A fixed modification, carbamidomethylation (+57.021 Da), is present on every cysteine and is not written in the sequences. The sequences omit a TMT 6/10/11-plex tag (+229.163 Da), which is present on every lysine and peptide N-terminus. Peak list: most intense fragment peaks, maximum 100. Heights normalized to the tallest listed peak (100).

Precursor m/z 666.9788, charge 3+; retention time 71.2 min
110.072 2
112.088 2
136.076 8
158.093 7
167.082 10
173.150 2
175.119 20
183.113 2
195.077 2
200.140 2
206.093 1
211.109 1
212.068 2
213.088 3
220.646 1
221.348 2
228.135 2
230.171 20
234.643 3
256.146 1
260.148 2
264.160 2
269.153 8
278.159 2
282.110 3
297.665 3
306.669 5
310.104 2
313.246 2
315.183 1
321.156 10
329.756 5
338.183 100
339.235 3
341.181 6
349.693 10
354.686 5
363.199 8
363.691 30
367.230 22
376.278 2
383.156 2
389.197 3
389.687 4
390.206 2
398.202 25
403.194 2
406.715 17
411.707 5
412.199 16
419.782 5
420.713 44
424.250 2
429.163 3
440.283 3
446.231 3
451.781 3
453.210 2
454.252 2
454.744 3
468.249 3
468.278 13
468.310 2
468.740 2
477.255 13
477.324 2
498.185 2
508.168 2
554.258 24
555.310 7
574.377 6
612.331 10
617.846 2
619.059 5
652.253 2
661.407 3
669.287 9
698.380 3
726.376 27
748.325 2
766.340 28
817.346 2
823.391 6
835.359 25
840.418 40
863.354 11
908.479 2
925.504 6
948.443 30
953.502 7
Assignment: HTSGNNLIS[Phospho]PDTDYR, probability 99%
Chemical formula: C78[13C]4H129N23[15N]O32P | Intensity explained: 77% | Protein match: Serine-rich coiled-coil domain-containing protein 2 (Ccser2, Q3UHI0) | Species: Mus musculus | Precursor neutral mass: 1997.915 Da
Matched peaks: 338.183 y2; 420.713 b6²⁺; 840.418 b6; 948.443 y8-H3PO4; 363.691 b5²⁺; 766.340 y6; 726.376 b5; 835.359 y7-H3PO4; 554.258 y4; 367.230 b1; 175.119 y1; 230.171 tag ion; 412.199 b6-NH3²⁺; 468.278 b2; 477.255 b7²⁺; 612.331 b4; 321.156 y2-NH3; 669.287 y5; 269.153 b3-H2O²⁺; 136.076 immonium Y; 953.502 b7; 555.310 b3; 158.093 y1-NH3; 823.391 b6-NH3; 925.504 a7; 306.669 b4²⁺; 411.707 b6-H2O²⁺; 354.686 b5-H2O²⁺; 339.235 a1; 698.380 a5; 213.088 int PD; 440.283 a2; 468.249 b7-H2O²⁺; 429.163 int PDTD; 297.665 b4-H2O²⁺; 234.643 b2²⁺; 748.325 y6-H2O; 453.210 y3; 110.072 immonium H; 112.088 immonium R-NH3; 278.159 b3²⁺; 652.253 y5-NH3; 200.140 int NL-CO; 468.740 b7-NH3²⁺; 228.135 int NL

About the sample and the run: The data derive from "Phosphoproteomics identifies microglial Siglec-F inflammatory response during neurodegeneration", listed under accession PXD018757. Organism of origin: Mus musculus. Cleavage enzyme: trypsin. Fragmentation = HCD.